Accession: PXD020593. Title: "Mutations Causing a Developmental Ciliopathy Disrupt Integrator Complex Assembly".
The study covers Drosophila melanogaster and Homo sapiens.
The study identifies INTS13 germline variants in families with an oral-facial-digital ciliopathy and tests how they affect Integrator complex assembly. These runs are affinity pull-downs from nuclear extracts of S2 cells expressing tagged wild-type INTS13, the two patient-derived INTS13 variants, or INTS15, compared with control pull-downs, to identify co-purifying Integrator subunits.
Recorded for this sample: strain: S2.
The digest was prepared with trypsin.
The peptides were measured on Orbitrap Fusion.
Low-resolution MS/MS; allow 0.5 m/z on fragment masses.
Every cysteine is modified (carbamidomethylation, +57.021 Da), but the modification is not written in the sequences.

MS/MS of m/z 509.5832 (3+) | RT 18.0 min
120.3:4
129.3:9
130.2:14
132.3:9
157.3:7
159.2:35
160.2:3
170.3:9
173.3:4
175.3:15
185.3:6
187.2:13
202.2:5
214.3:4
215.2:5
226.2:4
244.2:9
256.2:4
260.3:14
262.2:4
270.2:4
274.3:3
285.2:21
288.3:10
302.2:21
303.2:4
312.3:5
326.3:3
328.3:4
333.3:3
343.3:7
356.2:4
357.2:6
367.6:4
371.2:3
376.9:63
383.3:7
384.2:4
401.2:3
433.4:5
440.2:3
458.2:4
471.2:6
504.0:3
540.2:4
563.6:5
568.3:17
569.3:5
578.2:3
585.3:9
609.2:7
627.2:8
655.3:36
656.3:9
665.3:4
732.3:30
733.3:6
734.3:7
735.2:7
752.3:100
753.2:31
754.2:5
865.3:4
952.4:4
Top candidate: WDVSSSLPSGQAHR (very high)
Modified residues: none
Chemical formula: C65H99N21O22
Calculated monoisotopic mass: 1525.7274 Da
Precursor error: +0.3 ppm
Backbone bonds with an ion: 9 of 13
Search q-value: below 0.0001
From protein: Integrator complex subunit 1 (IntS1, Q9W1C5)
Protein's organism: Drosophila melanogaster
Assigned peaks:
120.3:4 [n/a]
129.3:9 [n/a]
130.2:14 [n/a]
132.3:9 [n/a]
157.3:7 [n/a]
159.2:35 [immonium W]
160.2:3 [n/a]
170.3:9 [n/a]
173.3:4 [n/a]
175.3:15 [y1]
185.3:6 [n/a]
187.2:13 [n/a]
202.2:5 [n/a]
214.3:4 [n/a]
215.2:5 [n/a]
226.2:4 [n/a]
244.2:9 [n/a]
256.2:4 [n/a]
260.3:14 [n/a]
262.2:4 [n/a]
270.2:4 [n/a]
274.3:3 [n/a]
285.2:21 [n/a]
288.3:10 [b5++]
302.2:21 [b2]
303.2:4 [n/a]
312.3:5 [y2]
326.3:3 [n/a]
328.3:4 [n/a]
333.3:3 [n/a]
343.3:7 [n/a]
356.2:4 [n/a]
357.2:6 [n/a]
367.6:4 [n/a]
371.2:3 [n/a]
376.9:63 [y7++]
383.3:7 [n/a]
384.2:4 [n/a]
401.2:3 [b3]
433.4:5 [y8++]
440.2:3 [n/a]
458.2:4 [n/a]
471.2:6 [n/a]
504.0:3 [n/a]
540.2:4 [n/a]
563.6:5 [n/a]
568.3:17 [y5]
569.3:5 [y5 isotope]
578.2:3 [n/a]
585.3:9 [n/a]
609.2:7 [n/a]
627.2:8 [n/a]
655.3:36 [y6]
656.3:9 [y6 isotope]
665.3:4 [n/a]
732.3:30 [n/a]
733.3:6 [n/a]
734.3:7 [n/a]
735.2:7 [n/a]
752.3:100 [y7]
753.2:31 [y7 isotope]
754.2:5 [n/a]
865.3:4 [y8]
952.4:4 [y9]